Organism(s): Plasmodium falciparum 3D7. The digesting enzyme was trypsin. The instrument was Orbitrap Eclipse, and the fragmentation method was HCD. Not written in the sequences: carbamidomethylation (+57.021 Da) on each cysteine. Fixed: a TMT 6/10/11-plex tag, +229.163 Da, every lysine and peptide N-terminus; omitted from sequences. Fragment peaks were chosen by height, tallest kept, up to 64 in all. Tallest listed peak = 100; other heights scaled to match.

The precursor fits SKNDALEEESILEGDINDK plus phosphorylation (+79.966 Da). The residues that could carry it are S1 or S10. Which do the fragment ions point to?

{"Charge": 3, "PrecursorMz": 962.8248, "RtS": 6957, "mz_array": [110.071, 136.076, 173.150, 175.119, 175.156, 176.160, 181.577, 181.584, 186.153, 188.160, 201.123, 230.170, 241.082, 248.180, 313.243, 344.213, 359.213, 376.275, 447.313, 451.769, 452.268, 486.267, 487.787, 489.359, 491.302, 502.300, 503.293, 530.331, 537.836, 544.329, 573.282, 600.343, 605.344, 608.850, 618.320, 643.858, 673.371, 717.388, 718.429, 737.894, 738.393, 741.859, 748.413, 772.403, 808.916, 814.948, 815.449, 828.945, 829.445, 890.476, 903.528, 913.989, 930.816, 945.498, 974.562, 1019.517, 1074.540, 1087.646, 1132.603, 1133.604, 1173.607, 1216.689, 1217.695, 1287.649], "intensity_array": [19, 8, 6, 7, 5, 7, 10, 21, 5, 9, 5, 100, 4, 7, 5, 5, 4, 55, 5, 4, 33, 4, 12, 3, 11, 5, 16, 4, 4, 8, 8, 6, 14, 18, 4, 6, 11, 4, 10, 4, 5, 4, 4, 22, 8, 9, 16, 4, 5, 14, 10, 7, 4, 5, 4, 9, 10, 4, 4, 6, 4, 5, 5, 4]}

The modification is located at S10, i.e. SKNDALEEES[+79.9663]ILEGDINDK. Take b4++ at 452.268, b5++ at 487.787 and b7++ at 608.850: this evidence fits S10 and not S1.

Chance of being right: 99%
Explained peaks:
ion	m/z
whole tag	230.170
y1+	376.275
b4++	452.268
b5++	487.787
y2+	491.302
b6++	544.329
y3+	605.344
b7++	608.850
b8++	673.371
y4+	718.429
b9++	737.894
b9++ iso1	738.393
b10-H3PO4++	772.403
y5-H2O+	815.449
b11-H3PO4++	828.945
b11-H3PO4++ iso1	829.445
y6+	890.476
b4+	903.528
b5+	974.562
y7+	1019.517
b6+	1087.646
y8+	1132.603
y8+ iso1	1133.604
b7+	1216.689
b7+ iso1	1217.695